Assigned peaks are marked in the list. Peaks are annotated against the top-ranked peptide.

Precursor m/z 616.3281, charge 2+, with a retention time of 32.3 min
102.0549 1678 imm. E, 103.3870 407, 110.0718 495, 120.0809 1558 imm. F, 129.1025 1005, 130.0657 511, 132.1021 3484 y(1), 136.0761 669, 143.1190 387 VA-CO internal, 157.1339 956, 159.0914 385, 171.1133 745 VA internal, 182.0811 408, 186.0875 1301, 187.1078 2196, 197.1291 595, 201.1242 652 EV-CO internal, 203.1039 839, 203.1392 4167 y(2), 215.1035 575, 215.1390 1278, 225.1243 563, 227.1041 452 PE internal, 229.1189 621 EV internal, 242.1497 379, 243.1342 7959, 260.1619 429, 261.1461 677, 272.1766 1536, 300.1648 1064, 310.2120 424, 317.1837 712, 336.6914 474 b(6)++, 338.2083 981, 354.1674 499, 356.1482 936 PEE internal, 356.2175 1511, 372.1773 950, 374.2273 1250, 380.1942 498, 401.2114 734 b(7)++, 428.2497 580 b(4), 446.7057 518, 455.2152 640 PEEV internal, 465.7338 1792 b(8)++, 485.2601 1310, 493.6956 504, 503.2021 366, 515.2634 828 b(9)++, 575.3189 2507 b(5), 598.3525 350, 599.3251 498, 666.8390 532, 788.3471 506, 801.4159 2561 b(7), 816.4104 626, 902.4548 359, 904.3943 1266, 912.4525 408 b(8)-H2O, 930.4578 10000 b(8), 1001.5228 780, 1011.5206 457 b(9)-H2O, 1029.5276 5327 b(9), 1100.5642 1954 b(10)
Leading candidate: KLADFPEEVAL [90%]
Modified residues: none
Elemental formula: C57H90N12O18
Theoretical neutral mass: 1230.6496 Da
Matched intensity: 53%
Observed mass: 1230.642 Da
Specificity: one end was not made by the enzyme

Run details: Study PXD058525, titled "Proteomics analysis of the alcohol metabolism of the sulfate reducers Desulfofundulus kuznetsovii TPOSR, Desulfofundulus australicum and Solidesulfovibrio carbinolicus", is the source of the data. Sample conditions: organism: Desulfofundulus kuznetsovii; strain: TPOSR; material: cells; genotype: wild type; treatment: electron donor: lactate (control); dose: 20 mM; time: mid-exponential phase; setting: 55 °C. Enzyme: trypsin. Spectra were acquired by HCD fragmentation; the instrument was Orbitrap Exploris 480.